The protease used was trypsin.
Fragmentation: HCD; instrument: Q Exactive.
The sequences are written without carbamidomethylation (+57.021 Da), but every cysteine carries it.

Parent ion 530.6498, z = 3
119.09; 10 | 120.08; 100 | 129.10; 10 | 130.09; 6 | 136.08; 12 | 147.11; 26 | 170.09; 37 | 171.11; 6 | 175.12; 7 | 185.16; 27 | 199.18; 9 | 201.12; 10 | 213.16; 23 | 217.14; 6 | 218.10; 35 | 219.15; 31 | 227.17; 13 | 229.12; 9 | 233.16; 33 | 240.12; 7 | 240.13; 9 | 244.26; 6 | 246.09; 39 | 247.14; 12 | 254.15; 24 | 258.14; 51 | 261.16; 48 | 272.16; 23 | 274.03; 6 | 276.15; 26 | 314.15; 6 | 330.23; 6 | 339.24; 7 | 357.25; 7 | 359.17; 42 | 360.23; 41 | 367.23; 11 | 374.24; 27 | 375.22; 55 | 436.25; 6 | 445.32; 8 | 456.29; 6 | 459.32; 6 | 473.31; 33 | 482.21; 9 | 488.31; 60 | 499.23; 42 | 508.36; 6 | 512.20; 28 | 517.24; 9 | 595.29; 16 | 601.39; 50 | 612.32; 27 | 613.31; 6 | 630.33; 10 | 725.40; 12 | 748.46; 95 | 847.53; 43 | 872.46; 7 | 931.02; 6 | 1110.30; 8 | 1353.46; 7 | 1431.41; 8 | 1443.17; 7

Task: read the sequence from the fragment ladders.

Since the precursor at m/z 530.6498 has charge 3+, its neutral mass is 1588.928 Da.

Start at 19.018 (water plus a proton) and follow the y series from the C-terminus:
y1 147.11: +128.09 = K
y2 276.15: +129.04 = E
y3 375.22: +99.07 = V
y4 488.31: +113.09 = L/I
y5 601.39: +113.08 = L/I
y6 748.46: +147.07 = F
y7 847.53: +99.07 = V
Subtracting the last y ion from MH+: 742.40 = a gap that this step does not resolve

b series, read from the N-terminus, beginning at a proton (1.007):
b2 246.09: +245.08 = a gap, perhaps M + N
b3 359.17: +113.08 = L/I
b5 517.24: +158.07 = a gap, perhaps A + S, or G + T
b6 630.33: +113.09 = L/I

Joining the ladders at b 630.33 and y 847.53: 113.08 = L/I

So far the sequence reads [245.08 Da]L[158.07 Da]LLVFLLVEK, with masses in place of the unread parts. Each L may be isoleucine.

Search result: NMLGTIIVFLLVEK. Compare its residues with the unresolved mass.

245.08: NM, 245.083 by calculation
158.07: GT, 158.069 by calculation
Whole peptide: calculated 1588.926 Da, measured 1588.928.

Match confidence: firm, 99%
Assignments: F immonium = 120.08, y1-H2O = 129.10, y1-NH3 = 130.09, y1 = 147.11, int. LG = 171.11, int. IV-CO = 185.16, int. II-CO = 199.18, int. VE-CO = 201.12, int. IV = 213.16, a2 = 218.10, int. VF-CO = 219.15, int. II = 227.17, int. VE = 229.12, int. FL-CO = 233.16, b2 = 246.09, int. VF = 247.14, int. LGT-H2O = 254.15, y2-H2O = 258.14, int. FL = 261.16, int. LGT = 272.16, y2 = 276.15, b3 = 359.17, int. IVF = 360.23, int. FLL = 374.24, y3 = 375.22, int. IIVF = 473.31, y4 = 488.31, b5-H2O = 499.23, b5 = 517.24, y5 = 601.39, b6-H2O = 612.32, b6 = 630.33, b7-H2O = 725.40, y6 = 748.46, y7 = 847.53